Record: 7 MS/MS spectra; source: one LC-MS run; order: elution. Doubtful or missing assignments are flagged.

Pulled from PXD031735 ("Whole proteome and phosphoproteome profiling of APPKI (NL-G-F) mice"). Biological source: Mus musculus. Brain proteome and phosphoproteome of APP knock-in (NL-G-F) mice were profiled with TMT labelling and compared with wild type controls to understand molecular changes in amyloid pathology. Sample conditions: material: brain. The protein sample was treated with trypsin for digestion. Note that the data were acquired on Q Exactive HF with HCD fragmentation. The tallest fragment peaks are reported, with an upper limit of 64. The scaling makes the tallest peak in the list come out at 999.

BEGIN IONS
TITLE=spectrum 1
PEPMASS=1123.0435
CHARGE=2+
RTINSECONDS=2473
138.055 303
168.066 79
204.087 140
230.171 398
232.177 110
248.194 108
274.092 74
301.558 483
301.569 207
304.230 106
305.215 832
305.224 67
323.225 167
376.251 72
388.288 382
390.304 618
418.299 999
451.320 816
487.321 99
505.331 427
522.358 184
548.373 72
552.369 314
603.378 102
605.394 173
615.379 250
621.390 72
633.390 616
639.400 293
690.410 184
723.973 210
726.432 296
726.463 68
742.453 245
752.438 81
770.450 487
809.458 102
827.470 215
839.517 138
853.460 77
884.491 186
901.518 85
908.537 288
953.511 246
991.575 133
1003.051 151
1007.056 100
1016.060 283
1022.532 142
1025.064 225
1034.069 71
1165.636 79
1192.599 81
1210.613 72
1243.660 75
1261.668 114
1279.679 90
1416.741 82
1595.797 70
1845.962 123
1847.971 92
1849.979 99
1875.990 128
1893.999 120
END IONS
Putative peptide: [TMTpro]-ISQHGGS[Phospho]STS[Phospho]LSSTK[TMTpro] [uncertain]; else [TMTpro]-ISQHGGSST[Phospho]S[Phospho]LSSTK[TMTpro] [outside chance]; else [TMTpro]-ISQHGGSS[Phospho]TS[Phospho]LSSTK[TMTpro] [outside chance]
Peak annotations (first sequence): 451.320 (y(1)) | 552.369 (y(2)) | 639.400 (y(3)) | 726.432 (y(4)) | 839.517 (y(5)) | 418.299 (b(1)) | 505.331 (b(2)) | 633.390 (b(3)) | 770.450 (b(4)) | 827.470 (b(5)) | 884.491 (b(6)) | 621.390 (y(3)-H2O) | 908.537 (y(6)-H3PO4) | 487.321 (b(2)-H2O) | 615.379 (b(3)-H2O) | 752.438 (b(4)-H2O) | 809.458 (b(5)-H2O) | 953.511 (b(7)-H3PO4) | 390.304 (a(1)) | 605.394 (a(3)) | 742.453 (a(4)) | 305.215 (whole tag)

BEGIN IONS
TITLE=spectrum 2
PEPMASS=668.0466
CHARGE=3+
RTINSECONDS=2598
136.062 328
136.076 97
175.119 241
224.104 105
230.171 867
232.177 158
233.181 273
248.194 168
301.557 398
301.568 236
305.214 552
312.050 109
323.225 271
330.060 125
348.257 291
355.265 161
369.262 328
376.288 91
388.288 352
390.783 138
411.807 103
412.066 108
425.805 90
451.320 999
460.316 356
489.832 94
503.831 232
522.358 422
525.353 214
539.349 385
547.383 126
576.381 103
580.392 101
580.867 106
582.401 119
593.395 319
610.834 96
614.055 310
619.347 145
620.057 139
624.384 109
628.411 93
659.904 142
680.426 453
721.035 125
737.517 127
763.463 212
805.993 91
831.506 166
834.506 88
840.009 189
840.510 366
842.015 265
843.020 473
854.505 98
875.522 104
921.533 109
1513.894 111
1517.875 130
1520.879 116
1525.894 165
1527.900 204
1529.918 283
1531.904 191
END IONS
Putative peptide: [TMTpro]-K[TMTpro]LS[Phospho]SAM[Oxidation]SAAK[TMTpro] [probable]; else [TMTpro]-K[TMTpro]LSS[Phospho]AM[Oxidation]SAAK[TMTpro] [outside chance]
Peak annotations (first sequence): 451.320 (y(1)) | 522.358 (y(2)) | 593.395 (y(3)) | 680.426 (y(4)) | 737.517 (b(1)) | 369.262 (b(1)²⁺) | 425.805 (b(2)²⁺) | 763.463 (y(5)-CH4SO) | 834.506 (y(6)-CH4SO) | 921.533 (y(7)-CH4SO) | 460.316 (b(3)-H3PO4²⁺) | 503.831 (b(4)-H3PO4²⁺) | 539.349 (b(5)-H3PO4²⁺) | 305.214 (whole tag)

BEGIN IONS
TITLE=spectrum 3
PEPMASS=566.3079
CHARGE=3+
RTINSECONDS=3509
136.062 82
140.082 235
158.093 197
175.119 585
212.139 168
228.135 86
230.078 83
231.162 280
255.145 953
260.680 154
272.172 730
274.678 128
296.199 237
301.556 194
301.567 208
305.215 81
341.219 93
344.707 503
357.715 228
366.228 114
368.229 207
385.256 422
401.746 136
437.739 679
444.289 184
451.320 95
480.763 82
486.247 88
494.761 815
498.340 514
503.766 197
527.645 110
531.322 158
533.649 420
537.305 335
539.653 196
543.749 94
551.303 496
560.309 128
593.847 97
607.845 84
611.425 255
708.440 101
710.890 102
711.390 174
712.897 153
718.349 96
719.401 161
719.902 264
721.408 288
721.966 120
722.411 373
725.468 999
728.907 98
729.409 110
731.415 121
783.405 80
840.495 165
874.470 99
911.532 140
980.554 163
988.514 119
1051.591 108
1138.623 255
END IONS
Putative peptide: [TMTpro]-RSAS[Phospho]ADNLILPR [secure]
Peak annotations: 175.119 (y(1)) | 272.172 (y(2)) | 385.256 (y(3)) | 498.340 (y(4)) | 611.425 (y(5)) | 725.468 (y(6)) | 840.495 (y(7)) | 911.532 (y(8)) | 231.162 (b(1)²⁺) | 274.678 (b(2)²⁺) | 543.749 (b(7)²⁺) | 158.093 (y(1)-NH3) | 255.145 (y(2)-NH3) | 368.229 (y(3)-NH3) | 708.440 (y(6)-NH3) | 980.554 (y(9)-H3PO4) | 1051.591 (y(10)-H3PO4) | 1138.623 (y(11)-H3PO4) | 531.322 (b(2)-NH3) | 344.707 (b(4)-H3PO4²⁺) | 874.470 (b(6)-H3PO4) | 437.739 (b(6)-H3PO4²⁺) | 988.514 (b(7)-H3PO4) | 494.761 (b(7)-H3PO4²⁺) | 551.303 (b(8)-H3PO4²⁺) | 607.845 (b(9)-H3PO4²⁺) | 533.649 (precursor-H3PO4³⁺) | 560.309 (precursor-H2O³⁺) | 228.135 (int NL) | 230.078 (int DN) | 341.219 (int NLI) | 305.215 (whole tag)

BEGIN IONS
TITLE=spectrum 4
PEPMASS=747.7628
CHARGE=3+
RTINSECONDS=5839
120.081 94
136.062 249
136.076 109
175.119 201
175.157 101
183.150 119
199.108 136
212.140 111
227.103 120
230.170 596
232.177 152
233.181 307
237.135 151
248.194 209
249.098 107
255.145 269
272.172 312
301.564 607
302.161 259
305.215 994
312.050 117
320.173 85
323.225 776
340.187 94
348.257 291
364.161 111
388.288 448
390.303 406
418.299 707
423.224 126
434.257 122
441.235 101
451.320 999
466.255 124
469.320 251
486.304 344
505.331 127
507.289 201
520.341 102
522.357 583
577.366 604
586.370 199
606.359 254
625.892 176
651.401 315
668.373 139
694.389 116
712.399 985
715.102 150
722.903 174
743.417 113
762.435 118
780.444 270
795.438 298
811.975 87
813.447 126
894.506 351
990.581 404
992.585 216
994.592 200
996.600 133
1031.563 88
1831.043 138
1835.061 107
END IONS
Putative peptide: [TMTpro]-ISK[TMTpro]FS[Phospho]PIEEAK[TMTpro] [secure]
Peak annotations: 451.320 (y(1)) | 522.357 (y(2)) | 651.401 (y(3)) | 780.444 (y(4)) | 990.581 (y(6)) | 418.299 (b(1)) | 505.331 (b(2)) | 469.320 (b(3)²⁺) | 762.435 (y(4)-H2O) | 577.366 (b(5)-H3PO4²⁺) | 625.892 (b(6)-H3PO4²⁺) | 722.903 (b(7)-NH3²⁺) | 390.303 (a(1)) | 715.102 (precursor-H3PO4³⁺) | 340.187 (int PIE) | 120.081 (immonium F) | 305.215 (whole tag)

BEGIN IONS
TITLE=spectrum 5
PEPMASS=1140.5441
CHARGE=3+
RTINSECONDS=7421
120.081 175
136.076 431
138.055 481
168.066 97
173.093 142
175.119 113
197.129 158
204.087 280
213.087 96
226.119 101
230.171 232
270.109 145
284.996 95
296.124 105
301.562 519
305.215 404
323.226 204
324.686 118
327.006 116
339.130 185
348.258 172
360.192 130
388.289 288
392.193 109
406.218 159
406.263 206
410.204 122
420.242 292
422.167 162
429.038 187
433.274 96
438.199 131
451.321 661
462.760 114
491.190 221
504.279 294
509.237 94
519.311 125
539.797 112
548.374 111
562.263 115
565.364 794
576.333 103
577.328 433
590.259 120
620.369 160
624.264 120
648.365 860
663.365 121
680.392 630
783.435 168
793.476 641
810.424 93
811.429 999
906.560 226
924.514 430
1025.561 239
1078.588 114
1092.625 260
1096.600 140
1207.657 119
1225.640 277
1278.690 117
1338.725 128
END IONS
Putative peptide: [TMTpro]-TGNAYLTAELST[Phospho]PDGS[Phospho]VADGEILDNK[TMTpro] [uncertain]; else [TMTpro]-TGNAYLTAELS[Phospho]T[Phospho]PDGSVADGEILDNK[TMTpro] [uncertain]; else [TMTpro]-TGNAYLTAELS[Phospho]TPDGS[Phospho]VADGEILDNK[TMTpro] [outside chance]
Peak annotations (first sequence): 451.321 (y(1)) | 565.364 (y(2)) | 680.392 (y(3)) | 793.476 (y(4)) | 906.560 (y(5)) | 1092.625 (y(7)) | 1207.657 (y(8)) | 1278.690 (y(9)) | 406.263 (b(1)) | 577.328 (b(3)) | 648.365 (b(4)) | 811.429 (b(5)) | 924.514 (b(6)) | 1025.561 (b(7)) | 1096.600 (b(8)) | 1225.640 (b(9)) | 1338.725 (b(10)) | 663.365 (y(3)-NH3) | 1078.588 (b(8)-H2O) | 620.369 (a(4)) | 783.435 (a(5)) | 173.093 (int TA) | 213.087 (int PD) | 270.109 (int PDG) | 136.076 (immonium Y) | 305.215 (whole tag)

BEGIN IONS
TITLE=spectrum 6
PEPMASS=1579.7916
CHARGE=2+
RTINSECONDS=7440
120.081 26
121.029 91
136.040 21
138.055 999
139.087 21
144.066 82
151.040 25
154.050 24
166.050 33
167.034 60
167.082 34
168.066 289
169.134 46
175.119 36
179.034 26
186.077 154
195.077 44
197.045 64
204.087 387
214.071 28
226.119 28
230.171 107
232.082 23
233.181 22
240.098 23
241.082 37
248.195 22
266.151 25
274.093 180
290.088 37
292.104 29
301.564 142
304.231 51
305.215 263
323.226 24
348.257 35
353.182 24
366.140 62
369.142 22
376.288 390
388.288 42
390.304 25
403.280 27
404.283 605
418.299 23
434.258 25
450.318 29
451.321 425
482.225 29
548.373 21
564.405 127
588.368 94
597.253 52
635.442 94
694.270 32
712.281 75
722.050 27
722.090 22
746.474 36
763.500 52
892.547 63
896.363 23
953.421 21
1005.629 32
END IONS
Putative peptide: [TMTpro]-VPSPVS[Phospho]SEDDLQEEEQLEQAIK[TMTpro] [uncertain]; else [TMTpro]-VPSPVSS[Phospho]EDDLQEEEQLEQAIK[TMTpro] [outside chance]
Peak annotations (first sequence): 451.321 (y(1)) | 564.405 (y(2)) | 635.442 (y(3)) | 763.500 (y(4)) | 892.547 (y(5)) | 1005.629 (y(6)) | 404.283 (b(1)) | 588.368 (b(3)) | 746.474 (y(4)-NH3) | 376.288 (a(1)) | 305.215 (whole tag)

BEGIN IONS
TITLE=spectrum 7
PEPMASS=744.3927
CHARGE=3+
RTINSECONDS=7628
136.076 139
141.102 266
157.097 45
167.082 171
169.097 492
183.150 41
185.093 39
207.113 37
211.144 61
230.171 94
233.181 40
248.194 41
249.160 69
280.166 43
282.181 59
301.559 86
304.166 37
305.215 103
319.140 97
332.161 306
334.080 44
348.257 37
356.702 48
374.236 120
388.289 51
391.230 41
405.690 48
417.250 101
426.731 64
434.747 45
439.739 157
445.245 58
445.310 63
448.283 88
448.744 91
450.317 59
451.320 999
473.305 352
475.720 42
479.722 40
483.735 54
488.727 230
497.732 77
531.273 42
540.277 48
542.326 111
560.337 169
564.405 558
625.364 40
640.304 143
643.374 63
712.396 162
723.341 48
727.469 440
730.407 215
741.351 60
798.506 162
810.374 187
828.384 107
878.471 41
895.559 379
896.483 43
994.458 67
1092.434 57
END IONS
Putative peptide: [TMTpro]-S[Phospho]VSTS[Phospho]PSILPAYLK[TMTpro] [favoured]; else [TMTpro]-S[Phospho]VST[Phospho]SPSILPAYLK[TMTpro] [outside chance]
Peak annotations (first sequence): 451.320 (y(1)) | 564.405 (y(2)) | 727.469 (y(3)) | 798.506 (y(4)) | 895.559 (y(5)) | 448.283 (y(5)²⁺) | 473.305 (b(2)-H3PO4) | 560.337 (b(3)-H3PO4) | 640.304 (b(3)-H2O) | 741.351 (b(4)-H2O) | 828.384 (b(5)-H3PO4) | 1092.434 (b(7)-H2O) | 141.102 (int PA-CO) | 157.097 (int PS-CO) | 167.082 (int PS-H2O) | 169.097 (int PA) | 183.150 (int LP-CO) | 185.093 (int PS) | 211.144 (int LP) | 282.181 (int LPA) | 332.161 (int PAY) | 445.245 (int LPAY) | 136.076 (immonium Y) | 305.215 (whole tag)